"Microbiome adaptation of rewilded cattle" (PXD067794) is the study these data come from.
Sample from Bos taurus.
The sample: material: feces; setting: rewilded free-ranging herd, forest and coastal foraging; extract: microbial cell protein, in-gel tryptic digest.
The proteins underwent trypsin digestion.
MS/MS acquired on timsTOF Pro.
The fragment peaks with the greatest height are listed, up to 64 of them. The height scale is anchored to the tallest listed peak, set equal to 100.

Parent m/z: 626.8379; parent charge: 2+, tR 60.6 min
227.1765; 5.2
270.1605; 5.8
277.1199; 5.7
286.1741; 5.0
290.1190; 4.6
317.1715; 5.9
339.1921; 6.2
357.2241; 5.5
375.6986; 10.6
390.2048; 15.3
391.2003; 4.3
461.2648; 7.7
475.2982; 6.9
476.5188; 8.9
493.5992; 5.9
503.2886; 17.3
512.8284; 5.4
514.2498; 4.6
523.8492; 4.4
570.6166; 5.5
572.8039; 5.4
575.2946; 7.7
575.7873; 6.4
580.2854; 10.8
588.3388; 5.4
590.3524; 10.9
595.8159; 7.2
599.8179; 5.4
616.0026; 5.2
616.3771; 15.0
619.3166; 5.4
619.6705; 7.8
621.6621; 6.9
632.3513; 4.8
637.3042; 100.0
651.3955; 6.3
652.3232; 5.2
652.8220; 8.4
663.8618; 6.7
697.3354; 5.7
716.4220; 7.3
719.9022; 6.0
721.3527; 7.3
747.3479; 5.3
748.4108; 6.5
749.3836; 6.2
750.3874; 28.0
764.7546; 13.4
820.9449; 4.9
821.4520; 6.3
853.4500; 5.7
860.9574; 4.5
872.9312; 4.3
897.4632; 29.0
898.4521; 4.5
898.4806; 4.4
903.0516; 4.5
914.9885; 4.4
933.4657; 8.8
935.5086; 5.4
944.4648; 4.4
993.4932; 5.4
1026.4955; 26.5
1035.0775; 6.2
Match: LLEFIGFSGNR
Posterior probability: 0.99
Other contenders: none in contention
Modifications: none
Calculated mass: 1251.6612 Da
Mass error: +0.1 ppm
Share of listed intensity explained: 45%
Bonds covered: 5 of 10
Protein match: Tetratricopeptide repeat protein 39B (TTC39B, A0A3Q1M9K0)
Protein positions: 283-293
Protein's organism: Bos taurus
Order not fixed by the main ion series: F7-R11
Assigned peaks:
- 637.3042: y6
- 897.4632: y8
- 750.3874: y7
- 1026.4955: y9
- 503.2886: b4
- 390.2048: internal LEF
- 616.3771: b5
- 580.2854: y5
- 375.6986: y7^2+
- 277.1199: internal EF
- 227.1765: b2